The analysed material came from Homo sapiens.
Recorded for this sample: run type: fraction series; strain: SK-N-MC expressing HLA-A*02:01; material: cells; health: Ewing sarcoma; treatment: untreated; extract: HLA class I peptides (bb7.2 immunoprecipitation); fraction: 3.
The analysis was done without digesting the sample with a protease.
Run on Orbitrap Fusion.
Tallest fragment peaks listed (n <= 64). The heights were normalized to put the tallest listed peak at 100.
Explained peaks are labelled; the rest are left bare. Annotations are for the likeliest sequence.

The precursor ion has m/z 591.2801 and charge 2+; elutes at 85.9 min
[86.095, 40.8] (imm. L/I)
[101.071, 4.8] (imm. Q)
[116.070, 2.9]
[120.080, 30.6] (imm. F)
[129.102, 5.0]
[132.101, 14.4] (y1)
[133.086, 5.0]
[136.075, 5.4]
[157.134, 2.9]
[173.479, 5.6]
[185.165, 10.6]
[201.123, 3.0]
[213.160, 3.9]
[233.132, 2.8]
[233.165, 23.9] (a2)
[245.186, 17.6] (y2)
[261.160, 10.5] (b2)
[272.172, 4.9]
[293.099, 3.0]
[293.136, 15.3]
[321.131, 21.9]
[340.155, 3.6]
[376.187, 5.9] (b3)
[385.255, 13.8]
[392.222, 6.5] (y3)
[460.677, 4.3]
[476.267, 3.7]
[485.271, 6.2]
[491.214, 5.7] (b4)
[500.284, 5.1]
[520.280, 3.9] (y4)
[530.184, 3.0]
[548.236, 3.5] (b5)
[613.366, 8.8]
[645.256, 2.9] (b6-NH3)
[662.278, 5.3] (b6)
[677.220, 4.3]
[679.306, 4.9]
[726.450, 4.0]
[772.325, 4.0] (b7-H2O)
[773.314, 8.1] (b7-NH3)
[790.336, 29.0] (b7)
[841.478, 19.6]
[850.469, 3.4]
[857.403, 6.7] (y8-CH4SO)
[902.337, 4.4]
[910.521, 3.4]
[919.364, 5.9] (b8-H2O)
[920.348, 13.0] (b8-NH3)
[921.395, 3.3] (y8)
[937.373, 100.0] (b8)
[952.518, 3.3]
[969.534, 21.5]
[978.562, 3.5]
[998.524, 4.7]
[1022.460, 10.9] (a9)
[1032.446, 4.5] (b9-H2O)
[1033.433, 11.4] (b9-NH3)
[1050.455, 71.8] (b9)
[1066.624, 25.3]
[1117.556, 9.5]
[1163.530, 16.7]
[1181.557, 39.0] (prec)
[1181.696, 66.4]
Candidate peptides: {"FLDDGNQM(+15.99)LL": "secure, 99%"}
Theoretical neutral mass: 1180.5434 Da
Mass error: +1.9 ppm
Cleavages seen: 8 of 9
Protein's organism: Homo sapiens
Measured neutral mass: 1180.546 Da
Order taken from the database: F1-L2